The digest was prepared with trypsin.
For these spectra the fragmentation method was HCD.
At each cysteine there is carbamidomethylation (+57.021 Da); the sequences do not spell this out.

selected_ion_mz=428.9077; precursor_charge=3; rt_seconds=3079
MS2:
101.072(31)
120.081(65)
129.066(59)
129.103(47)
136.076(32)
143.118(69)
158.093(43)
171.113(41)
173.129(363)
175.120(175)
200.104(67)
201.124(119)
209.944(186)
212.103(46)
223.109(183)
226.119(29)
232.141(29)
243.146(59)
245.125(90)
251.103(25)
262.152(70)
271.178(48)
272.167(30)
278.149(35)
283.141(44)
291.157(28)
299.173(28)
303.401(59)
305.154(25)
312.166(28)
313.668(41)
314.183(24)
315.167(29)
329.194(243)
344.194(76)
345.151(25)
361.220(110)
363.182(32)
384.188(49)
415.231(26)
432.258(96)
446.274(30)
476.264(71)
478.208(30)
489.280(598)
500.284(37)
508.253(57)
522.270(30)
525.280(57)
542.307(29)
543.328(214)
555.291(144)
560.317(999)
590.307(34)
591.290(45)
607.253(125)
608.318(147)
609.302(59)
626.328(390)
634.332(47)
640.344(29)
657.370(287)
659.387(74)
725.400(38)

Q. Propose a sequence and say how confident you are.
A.
* NKTPNAVAGAVSR (99%)

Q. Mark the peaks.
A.
m/z 175.120: y1
m/z 262.152: y2
m/z 361.220: y3
m/z 432.258: y4
m/z 489.280: y5
m/z 560.317: y6
m/z 659.387: y7
m/z 243.146: b2
m/z 344.194: b3
m/z 555.291: b5
m/z 278.149: b5^2
m/z 626.328: b6
m/z 313.668: b6^2
m/z 725.400: b7
m/z 158.093: y1-NH3
m/z 245.125: y2-NH3
m/z 415.231: y4-NH3
m/z 542.307: y6-H2O
m/z 226.119: b2-NH3
m/z 608.318: b6-H2O
m/z 609.302: b6-NH3
m/z 305.154: b6-NH3^2
m/z 101.072: AG-CO internal
m/z 129.066: AG internal
m/z 143.118: AV-CO internal
m/z 171.113: AV internal
m/z 200.104: AGA internal
m/z 212.103: PN internal
m/z 283.141: PNA internal
m/z 299.173: AVAG internal
m/z 315.167: GAVS internal
m/z 384.188: TPNA internal

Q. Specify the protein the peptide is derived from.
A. Putative ATP synthase subunit f, mitochondrial (ATPsynF, Q9W141), residues 47 to 59; it is shared, with other genes numbering 1.

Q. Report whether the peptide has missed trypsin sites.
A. Number missed: 1, directly after K2.

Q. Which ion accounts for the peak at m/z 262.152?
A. m/z 262.152: y2, the last 2 residues (SR), charge 1+.